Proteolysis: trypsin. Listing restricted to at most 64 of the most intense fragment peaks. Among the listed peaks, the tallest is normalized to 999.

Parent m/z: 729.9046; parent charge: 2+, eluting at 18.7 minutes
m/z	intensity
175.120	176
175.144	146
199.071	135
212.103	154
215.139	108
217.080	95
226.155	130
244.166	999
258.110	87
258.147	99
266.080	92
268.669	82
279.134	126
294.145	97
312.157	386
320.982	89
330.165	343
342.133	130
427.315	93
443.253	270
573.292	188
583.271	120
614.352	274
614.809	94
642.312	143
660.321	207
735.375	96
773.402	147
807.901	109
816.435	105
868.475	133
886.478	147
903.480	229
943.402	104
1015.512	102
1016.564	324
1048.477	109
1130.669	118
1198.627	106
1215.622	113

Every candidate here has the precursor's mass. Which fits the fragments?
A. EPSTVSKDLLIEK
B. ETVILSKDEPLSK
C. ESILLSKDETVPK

Choose C, ESILLSKDETVPK. How many b and y ions does each candidate match? 0 for A, 7 for B and 9 for C.

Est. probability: 99%
Annotation: 199.071 is b2-H2O, 217.080 is b2, 226.155 is y2-H2O, 244.166 is y2, 312.157 is b3-H2O, 330.165 is b3, 443.253 is b4, 816.435 is y7, 868.475 is b8-H2O, 886.478 is b8, 903.480 is y8, 1015.512 is b9, 1016.564 is y9, 1198.627 is b11-NH3